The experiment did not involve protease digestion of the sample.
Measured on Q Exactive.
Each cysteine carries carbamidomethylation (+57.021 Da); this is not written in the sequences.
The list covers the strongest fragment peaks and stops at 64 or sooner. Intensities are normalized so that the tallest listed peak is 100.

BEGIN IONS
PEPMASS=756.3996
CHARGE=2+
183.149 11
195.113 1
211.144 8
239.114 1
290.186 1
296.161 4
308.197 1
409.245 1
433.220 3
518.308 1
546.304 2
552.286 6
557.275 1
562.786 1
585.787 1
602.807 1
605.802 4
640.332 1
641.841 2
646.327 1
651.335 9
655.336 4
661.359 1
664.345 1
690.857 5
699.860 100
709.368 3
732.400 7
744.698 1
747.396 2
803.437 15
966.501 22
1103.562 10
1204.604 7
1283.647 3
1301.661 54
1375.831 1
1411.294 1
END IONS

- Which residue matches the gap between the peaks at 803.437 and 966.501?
  The observed gap, 163.064, agrees with the residue mass of tyrosine (Y), 163.063.

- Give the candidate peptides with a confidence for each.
  IPPTHYAASRAASVA, 99%

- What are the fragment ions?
  183.149 a2 | 195.113 internal-PP | 211.144 b2 | 239.114 internal-TH | 290.186 b3-H2O | 296.161 internal-PPT | 308.197 b3 | 409.245 b4 | 433.220 internal-PPTH | 518.308 a5 | 546.304 b5 | 552.286 y11++ | 602.807 y12++ | 651.335 y13++ | 661.359 y7 | 690.857 y14-H2O++ | 699.860 y14++ | 709.368 b6 | 732.400 y8 | 747.396 parent-H2O++ | 803.437 y9 | 966.501 y10 | 1103.562 y11 | 1204.604 y12 | 1283.647 y13-H2O | 1301.661 y13

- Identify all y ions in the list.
  y7, y8, y9, y10, y11, y12, y13 and y14.

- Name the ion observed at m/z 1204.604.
  The peak at m/z 1204.604 is y12: the last 12 residues (THYAASRAASVA), charge 1+.